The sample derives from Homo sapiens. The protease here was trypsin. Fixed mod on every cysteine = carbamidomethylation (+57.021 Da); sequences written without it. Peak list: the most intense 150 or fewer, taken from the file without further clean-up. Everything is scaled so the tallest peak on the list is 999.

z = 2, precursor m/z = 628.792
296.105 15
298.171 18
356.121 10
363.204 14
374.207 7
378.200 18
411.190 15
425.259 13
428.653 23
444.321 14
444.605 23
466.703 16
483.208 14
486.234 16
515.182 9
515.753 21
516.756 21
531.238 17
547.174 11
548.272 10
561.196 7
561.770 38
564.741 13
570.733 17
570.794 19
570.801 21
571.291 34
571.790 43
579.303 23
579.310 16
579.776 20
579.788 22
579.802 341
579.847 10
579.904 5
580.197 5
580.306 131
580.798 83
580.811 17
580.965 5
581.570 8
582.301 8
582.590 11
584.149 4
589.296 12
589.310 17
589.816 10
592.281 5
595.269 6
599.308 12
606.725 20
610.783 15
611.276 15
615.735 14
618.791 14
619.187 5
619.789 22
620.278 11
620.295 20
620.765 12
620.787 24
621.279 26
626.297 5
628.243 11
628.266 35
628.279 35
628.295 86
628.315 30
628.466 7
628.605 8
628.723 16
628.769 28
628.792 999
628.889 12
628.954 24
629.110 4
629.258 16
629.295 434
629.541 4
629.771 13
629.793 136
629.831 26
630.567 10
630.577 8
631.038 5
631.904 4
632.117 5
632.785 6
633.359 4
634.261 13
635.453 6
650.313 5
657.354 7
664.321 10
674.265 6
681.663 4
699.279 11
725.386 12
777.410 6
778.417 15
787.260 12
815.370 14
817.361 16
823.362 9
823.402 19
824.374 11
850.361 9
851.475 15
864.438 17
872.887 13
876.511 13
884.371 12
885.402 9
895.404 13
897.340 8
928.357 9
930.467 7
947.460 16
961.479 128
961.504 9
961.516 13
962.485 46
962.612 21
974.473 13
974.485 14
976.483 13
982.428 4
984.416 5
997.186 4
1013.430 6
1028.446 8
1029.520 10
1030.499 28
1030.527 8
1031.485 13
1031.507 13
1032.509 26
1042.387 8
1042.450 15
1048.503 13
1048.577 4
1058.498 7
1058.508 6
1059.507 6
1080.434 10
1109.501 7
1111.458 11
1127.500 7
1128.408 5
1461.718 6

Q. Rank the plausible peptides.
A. KS(+79.97)PSLTEASEK
ID confidence: 99%
Other contenders: none

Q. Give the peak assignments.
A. y6+ 664.321; y7+ +L 777.410; y8+ +S 864.438; y9+ +P 961.479; y10++ +S(+79.97) 564.741; b2+ +KS(+79.97) 296.105; b7+ 823.362; y10-H3PO4+ 1030.499; y10-NH3+ 1111.458; y10-H3PO4++ 515.753; b7-H3PO4+ 725.386; b7-H3PO4++ 363.204; precursor-H3PO4++ 579.802; precursor-H2O++ 619.789; precursor-NH3++ 620.278; internal PSLTEA 599.308; precursor-H2O++ isotope 620.295; y9+ isotope 962.485; y10-H3PO4+ isotope 1031.507

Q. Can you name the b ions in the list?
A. b2 and b7.

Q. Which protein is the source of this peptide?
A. DNA cross-link repair 1A protein (DCLRE1A, Q6PJP8), residues 237 to 247.

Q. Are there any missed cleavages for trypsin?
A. Cleavage was missed after K1, for a total of 1.

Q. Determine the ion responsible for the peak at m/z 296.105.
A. Assignment for m/z 296.105: b2+, i.e. the first 2 residues (KS), charge 1+.